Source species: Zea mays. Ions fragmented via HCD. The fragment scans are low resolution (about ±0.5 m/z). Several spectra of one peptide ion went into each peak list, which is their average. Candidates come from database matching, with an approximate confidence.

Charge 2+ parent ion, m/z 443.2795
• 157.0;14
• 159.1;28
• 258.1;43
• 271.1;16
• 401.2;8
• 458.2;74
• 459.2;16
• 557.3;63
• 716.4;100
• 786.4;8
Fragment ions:
458.2: y4
557.3: y5 +V
258.1: b3 +AVS
157.0: y1-H2O
271.1: y2-NH3
459.2: y4 M+1
Sequence: AVSAVLGLR, 90%
Molecular formula: C39H72N12O11
Bond coverage: 3 of 8